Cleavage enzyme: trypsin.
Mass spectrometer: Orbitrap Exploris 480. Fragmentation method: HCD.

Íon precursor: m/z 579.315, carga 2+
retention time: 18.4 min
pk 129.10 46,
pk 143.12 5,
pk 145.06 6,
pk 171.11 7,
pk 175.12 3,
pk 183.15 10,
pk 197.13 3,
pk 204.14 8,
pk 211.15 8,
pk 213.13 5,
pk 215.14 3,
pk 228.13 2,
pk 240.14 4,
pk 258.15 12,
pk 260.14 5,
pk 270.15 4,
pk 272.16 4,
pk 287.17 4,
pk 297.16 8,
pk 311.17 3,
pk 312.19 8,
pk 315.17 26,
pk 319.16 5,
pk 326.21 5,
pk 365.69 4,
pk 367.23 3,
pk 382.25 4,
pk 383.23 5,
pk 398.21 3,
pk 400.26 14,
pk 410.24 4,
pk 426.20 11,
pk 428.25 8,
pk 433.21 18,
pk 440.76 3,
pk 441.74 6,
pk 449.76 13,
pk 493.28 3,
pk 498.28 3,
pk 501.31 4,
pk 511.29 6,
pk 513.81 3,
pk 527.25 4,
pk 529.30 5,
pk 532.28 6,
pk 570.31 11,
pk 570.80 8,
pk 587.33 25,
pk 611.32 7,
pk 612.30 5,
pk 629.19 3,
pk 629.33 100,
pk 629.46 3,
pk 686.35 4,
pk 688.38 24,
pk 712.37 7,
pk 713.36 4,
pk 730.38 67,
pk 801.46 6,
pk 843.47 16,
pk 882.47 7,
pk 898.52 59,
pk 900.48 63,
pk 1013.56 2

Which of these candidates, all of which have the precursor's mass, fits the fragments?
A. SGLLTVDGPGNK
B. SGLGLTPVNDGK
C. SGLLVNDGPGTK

B, namely SGLGLTPVNDGK.

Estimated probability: 99%
Peak assignments:
204.14: y_2
319.16: y_3
433.21: y_4
532.28: y_5
629.33: y_6
730.38: y_7
365.69: y_7(2+)
843.47: y_8
900.48: y_9
145.06: b_2
258.15: b_3
315.17: b_4
428.25: b_5
529.30: b_6
129.10: y_1-H2O
611.32: y_6-H2O
612.30: y_6-NH3
712.37: y_7-H2O
713.36: y_7-NH3
882.47: y_9-H2O
441.74: y_9-H2O(2+)
498.28: y_10-H2O(2+)
240.14: b_3-H2O
297.16: b_4-H2O
410.24: b_5-H2O
511.29: b_6-H2O
287.17: a_4
400.26: a_5
501.31: a_6
570.31: p-H2O(2+)
570.80: p-NH3(2+)
143.12: GL-CO internal
171.11: GL internal
197.13: PV internal
215.14: LT internal
228.13: GLG internal
311.17: PVN internal
312.19: LTP internal
426.20: PVND internal
Probably co-isolated: MKPITPAPFR, charge 2, m/z 579.33; its peaks: y_1 175.12, b_2 260.14, y_5 587.33, y_6 688.38, y_7 801.46, y_8 898.52